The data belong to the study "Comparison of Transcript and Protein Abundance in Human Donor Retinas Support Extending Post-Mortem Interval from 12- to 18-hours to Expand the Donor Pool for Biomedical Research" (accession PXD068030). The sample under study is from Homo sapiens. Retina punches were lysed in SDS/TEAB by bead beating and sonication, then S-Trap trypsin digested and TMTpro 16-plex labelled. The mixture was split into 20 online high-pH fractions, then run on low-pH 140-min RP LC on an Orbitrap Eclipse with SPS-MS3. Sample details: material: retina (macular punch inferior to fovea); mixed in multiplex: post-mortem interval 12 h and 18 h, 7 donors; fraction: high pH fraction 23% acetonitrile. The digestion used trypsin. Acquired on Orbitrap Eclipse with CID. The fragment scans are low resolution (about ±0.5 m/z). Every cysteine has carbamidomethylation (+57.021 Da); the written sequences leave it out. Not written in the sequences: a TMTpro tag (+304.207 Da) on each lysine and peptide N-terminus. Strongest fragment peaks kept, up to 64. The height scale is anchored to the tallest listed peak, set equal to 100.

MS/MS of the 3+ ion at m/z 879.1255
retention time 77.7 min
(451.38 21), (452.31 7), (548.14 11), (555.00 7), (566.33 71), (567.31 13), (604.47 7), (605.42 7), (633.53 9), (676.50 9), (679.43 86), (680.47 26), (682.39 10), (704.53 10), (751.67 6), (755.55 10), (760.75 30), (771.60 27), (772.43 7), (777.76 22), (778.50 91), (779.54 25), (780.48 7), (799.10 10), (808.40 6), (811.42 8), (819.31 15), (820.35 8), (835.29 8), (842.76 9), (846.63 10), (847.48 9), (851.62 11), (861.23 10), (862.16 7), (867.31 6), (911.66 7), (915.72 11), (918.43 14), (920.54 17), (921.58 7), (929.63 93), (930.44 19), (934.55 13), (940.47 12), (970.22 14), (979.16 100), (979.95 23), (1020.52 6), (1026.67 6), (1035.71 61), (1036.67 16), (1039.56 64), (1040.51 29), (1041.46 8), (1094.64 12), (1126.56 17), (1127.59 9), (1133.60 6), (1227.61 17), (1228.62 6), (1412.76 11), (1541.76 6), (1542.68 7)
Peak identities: [(451.38, "y1"), (452.31, "y1 iso1"), (566.33, "y2"), (567.31, "y2 iso1"), (676.50, "y9^2"), (679.43, "y3"), (680.47, "y3 iso1"), (682.39, "b3"), (755.55, "y11^2"), (771.60, "b11^2"), (778.50, "y4"), (779.54, "y4 iso1"), (799.10, "y12^2"), (811.42, "b4"), (851.62, "b12^2"), (920.54, "b14-H2O^2"), (929.63, "b14^2"), (934.55, "y6"), (940.47, "b5"), (970.22, "b15-H2O^2"), (979.16, "b15^2"), (1026.67, "b16-H2O^2"), (1035.71, "b16^2"), (1039.56, "b6"), (1040.51, "b6 iso1"), (1094.64, "y7"), (1126.56, "b7"), (1127.59, "b7 iso1"), (1227.61, "b8"), (1228.62, "b8 iso1"), (1412.76, "b10"), (1541.76, "b11"), (1542.68, "b11 iso1")]
Hits: {"MFVEEVSTGQECGVVLDK": 0.99}
Formula: C102[13C]14H189N23[15N]4O37S2; Calculated mass: 2634.3530 Da; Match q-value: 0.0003; Protein: Alanine--tRNA ligase, cytoplasmic (AARS1, P49588); Residues: 514-531; Species: Homo sapiens; Order taken from the database: M1-V3, G13-V14